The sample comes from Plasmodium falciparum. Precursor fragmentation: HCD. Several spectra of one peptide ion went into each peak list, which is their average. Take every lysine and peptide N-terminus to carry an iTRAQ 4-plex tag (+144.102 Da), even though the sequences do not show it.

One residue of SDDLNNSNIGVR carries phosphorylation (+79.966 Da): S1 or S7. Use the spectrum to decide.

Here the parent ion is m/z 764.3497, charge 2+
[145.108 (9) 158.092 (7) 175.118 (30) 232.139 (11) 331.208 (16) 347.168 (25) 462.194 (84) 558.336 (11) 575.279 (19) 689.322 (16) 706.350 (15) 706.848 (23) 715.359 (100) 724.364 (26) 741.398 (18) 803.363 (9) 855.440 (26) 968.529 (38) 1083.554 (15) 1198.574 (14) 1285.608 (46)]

It is S7, and not S1, that fits b2 at 347.168, b3 at 462.194 and b4 at 575.279. It sits on S7: SDDLNNS(ph)NIGVR.

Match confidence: 0.99
Peaks accounted for: 175.118 y1, 331.208 y3, 558.336 y5, 232.139 b1, 347.168 b2, 462.194 b3, 575.279 b4, 689.322 b5, 803.363 b6, 158.092 y1-NH3, 741.398 y7-H3PO4, 855.440 y8-H3PO4, 968.529 y9-H3PO4, 1083.554 y10-H3PO4, 1198.574 y11-H3PO4, 715.359 precursor-H3PO4 2+, 145.108 tag ion